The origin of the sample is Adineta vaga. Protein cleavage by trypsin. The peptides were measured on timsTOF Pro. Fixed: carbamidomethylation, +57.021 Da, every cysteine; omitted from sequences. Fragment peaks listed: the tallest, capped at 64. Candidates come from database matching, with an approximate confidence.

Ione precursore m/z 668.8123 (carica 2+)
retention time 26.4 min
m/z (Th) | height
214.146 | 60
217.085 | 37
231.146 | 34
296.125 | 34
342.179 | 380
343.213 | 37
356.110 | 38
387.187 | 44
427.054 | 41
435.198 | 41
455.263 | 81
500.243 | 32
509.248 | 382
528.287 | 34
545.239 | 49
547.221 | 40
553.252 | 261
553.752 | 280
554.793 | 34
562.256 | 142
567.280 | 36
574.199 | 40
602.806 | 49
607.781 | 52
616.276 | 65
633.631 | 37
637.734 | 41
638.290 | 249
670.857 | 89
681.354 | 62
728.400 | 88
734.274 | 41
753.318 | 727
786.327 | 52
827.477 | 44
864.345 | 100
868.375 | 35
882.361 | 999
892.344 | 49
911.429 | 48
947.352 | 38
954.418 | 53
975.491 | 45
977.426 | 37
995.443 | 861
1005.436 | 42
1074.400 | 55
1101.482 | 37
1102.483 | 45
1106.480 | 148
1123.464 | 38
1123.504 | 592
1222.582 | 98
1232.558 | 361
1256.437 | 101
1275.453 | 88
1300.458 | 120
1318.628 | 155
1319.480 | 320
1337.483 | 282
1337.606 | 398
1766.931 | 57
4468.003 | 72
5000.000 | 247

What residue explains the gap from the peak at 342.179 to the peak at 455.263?
Measured gap 113.084 versus residue mass 113.084: a match to leucine or isoleucine (L/I).

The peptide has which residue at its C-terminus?
R (arginine).

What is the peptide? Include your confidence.
NVQIEDEGNYR, probability 99%

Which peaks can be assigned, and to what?
y7 882.361 | y8 995.443 | y6 753.318 | y9 1123.504 | y4 509.248 | b3 342.179 | y9-H2O²⁺ 13C 553.752 | y9-H2O²⁺ 553.252 | y5 638.290 | y9-NH3 1106.480 | y9²⁺ 562.256 | y7-H2O 864.345 | y10 1222.582 | b4 455.263 | y3-NH3 435.198 | y8-H2O 977.426 | b5-NH3 567.280 | b8-NH3 868.375

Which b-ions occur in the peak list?
b3 and b4.

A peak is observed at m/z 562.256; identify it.
m/z 562.256 represents y9²⁺, namely the last 9 residues (QIEDEGNYR), charge 2+.

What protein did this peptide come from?
Uncharacterized protein (IZO911_LOCUS27891, A0A814VI71, Adineta steineri), residues 9121 to 9131 (shared; other genes: 7).

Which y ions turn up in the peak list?
y4, y5, y6, y7, y8, y9 and y10.